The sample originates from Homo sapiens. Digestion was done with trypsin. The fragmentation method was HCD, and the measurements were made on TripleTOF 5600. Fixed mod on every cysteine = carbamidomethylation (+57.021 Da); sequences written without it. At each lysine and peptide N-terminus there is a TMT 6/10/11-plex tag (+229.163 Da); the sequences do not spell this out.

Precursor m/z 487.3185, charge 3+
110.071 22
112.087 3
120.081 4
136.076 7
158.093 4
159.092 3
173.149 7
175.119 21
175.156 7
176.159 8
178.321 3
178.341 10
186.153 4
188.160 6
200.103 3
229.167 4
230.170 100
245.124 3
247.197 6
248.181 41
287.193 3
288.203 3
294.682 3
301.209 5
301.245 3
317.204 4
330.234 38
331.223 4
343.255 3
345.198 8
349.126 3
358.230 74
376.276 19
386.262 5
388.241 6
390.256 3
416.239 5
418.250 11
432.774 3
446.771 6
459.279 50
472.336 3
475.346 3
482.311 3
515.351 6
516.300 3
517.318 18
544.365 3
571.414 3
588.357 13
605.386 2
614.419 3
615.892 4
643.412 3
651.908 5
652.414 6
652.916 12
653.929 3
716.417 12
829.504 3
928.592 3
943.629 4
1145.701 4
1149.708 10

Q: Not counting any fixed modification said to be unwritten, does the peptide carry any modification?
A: Modifications to report: none.

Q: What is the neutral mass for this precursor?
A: 1458.934 Da [(m/z − 1.00728) × 3].

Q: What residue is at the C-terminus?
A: Residue: arginine (R).

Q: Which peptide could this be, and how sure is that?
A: STVAQLVKR, 99%

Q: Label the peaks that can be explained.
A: y1+ at 175.12, y6+ at 943.63, b1+ at 317.20, b2+ at 418.25, b3+ at 517.32, b4+ at 588.36, b5+ at 716.42, b6+ at 829.50, b8++ at 643.41, y1-NH3+ at 158.09, y2-NH3+ at 515.35, y3-NH3+ at 614.42, a2+ at 390.26, imm(R-NH3) at 112.09, cleaved tag at 230.17

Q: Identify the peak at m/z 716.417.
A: Peak at m/z 716.417, assigned b5+: the first 5 residues (STVAQ), charge 1+.

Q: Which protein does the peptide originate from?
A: ATP synthase F(1) complex subunit alpha, mitochondrial (ATP5F1A, P25705), residues 254 to 262.

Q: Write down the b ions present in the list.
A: b1, b2, b3, b4, b5, b6 and b8.